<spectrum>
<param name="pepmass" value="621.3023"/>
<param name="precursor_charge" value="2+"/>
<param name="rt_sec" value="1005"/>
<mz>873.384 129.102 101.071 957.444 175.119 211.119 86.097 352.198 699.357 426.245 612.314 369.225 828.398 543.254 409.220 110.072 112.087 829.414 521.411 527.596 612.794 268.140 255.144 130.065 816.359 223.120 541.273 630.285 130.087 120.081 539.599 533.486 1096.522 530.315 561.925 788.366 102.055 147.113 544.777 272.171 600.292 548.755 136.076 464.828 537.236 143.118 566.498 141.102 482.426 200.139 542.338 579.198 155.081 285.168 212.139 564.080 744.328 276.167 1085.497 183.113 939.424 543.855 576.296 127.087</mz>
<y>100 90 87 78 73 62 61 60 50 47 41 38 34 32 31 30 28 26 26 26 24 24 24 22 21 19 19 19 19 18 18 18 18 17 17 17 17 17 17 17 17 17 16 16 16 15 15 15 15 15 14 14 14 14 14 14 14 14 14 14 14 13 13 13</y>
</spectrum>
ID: [Carbamidomethyl]-AREESWGPPR (confidence 0.40)
Observed mass: 1240.590 Da
Interpreted peaks: 101.07 -> a1+ | 102.06 -> imm E | 112.09 -> imm R-NH3 | 127.09 -> int. GP-CO | 155.08 -> int. GP | 175.12 -> y1+ | 255.14 -> y2-NH3+ | 268.14 -> b2-NH3+ | 272.17 -> y2+ | 285.17 -> b2+ | 352.20 -> y3-NH3+ | 369.23 -> y3+ | 409.22 -> y4-NH3+ | 426.25 -> y4+ | 543.25 -> b4+ | 548.76 -> y9-NH3++ | 612.79 -> p-NH3++ | 630.29 -> b5+ | 699.36 -> y6+ | 788.37 -> a6+ | 816.36 -> b6+ | 828.40 -> y7+ | 873.38 -> b7+ | 939.42 -> y8-H2O+ | 957.44 -> y8+ | 1096.52 -> y9-NH3+

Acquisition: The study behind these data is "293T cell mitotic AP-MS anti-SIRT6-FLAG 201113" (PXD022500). The sample was prepared from Homo sapiens. Conditions of this sample: strain: HEK293T; material: cells; treatment: paclitaxel (mitotic arrest); time: mitosis; medium: DMEM with 10% fetal bovine serum; extract: anti-FLAG immunoprecipitation, in-gel digest. The digest was prepared with trypsin. Fragmentation was carried out by HCD, with Q Exactive HF as the instrument.